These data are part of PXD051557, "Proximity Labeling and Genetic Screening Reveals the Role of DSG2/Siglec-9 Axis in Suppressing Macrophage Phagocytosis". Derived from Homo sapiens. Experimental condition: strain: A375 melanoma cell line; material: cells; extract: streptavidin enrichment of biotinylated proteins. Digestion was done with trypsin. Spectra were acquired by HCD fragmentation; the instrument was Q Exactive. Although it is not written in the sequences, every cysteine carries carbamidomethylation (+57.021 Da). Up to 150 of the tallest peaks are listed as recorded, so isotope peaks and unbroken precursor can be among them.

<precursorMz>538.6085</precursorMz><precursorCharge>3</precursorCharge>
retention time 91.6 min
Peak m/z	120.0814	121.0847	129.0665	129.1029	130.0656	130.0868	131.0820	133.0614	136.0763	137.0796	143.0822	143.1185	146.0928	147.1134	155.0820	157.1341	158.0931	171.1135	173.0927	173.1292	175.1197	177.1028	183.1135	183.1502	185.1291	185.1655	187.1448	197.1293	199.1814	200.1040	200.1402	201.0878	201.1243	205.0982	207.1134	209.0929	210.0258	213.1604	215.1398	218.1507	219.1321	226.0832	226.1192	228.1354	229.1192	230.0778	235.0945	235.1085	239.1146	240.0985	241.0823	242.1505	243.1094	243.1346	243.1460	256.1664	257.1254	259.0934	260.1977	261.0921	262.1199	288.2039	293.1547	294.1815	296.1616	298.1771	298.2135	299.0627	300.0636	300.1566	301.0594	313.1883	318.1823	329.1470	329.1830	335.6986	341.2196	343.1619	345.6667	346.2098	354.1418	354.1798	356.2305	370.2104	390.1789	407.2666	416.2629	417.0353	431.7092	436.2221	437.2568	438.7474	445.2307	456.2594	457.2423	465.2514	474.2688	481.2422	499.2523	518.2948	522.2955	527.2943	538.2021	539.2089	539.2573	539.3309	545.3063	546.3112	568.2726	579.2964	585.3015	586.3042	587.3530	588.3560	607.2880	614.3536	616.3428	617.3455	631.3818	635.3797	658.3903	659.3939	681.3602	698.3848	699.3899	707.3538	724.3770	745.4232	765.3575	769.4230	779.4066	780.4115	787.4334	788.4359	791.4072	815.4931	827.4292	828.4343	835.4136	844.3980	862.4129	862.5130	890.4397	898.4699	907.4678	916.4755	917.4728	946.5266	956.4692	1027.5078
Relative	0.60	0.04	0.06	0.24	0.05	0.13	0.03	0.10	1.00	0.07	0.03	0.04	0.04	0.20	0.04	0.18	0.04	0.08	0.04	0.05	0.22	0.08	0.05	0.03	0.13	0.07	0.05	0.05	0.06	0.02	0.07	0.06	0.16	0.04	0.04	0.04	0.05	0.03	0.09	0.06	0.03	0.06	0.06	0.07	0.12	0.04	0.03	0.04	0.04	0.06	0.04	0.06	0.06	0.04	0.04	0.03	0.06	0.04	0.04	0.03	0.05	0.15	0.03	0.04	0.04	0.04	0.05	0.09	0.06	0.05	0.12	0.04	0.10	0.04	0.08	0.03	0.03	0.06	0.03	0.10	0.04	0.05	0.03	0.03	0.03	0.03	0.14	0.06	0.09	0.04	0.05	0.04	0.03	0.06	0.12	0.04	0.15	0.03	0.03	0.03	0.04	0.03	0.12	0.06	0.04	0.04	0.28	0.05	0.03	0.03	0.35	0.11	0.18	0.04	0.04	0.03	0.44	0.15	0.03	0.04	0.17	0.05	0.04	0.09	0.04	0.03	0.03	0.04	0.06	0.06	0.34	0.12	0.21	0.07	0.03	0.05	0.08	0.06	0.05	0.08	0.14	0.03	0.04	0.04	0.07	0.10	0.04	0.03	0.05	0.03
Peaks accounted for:
  175.1197 y1 +R
  288.2039 y2 +L
  416.2629 y3 +Q
  545.3063 y4 +E
  616.3428 y5 +A
  779.4066 y6 +Y
  907.4678 y7 +Q
  171.1135 b2 +IG
  318.1823 b3 +F
  465.2514 b4 +F
  579.2964 b5 +N
  707.3538 b6 +Q
  835.4136 b7 +Q
  158.0931 y1-NH3
  527.2943 y4-H2O
  890.4397 y7-NH3
  445.2307 y7-H2O^2
  143.1185 a2
  437.2568 a4
  329.1470 internal AEQ
  390.1789 internal FNQ
  120.0814 Imm-F
  136.0763 Imm-Y
  121.0847 Imm-F 13C
  137.0796 Imm-Y 13C
  546.3112 y4 13C
  617.3455 y5 13C
  780.4115 y6 13C
Interpretation: IGFFNQQYAEQLR
Confidence: 99%
Mods: none | Chemical formula: C74H108N20O21 | Theoretical neutral mass: 1612.7998 Da | Precursor mass error: +2.4 ppm | Bond coverage: 11 of 12 | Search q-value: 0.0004 | Source protein: ATP-binding cassette sub-family F member 1 (ABCF1, Q8NE71) | Position in protein: 690-702 | Protein's organism: Homo sapiens | Order not fixed by the main ion series: I1-G2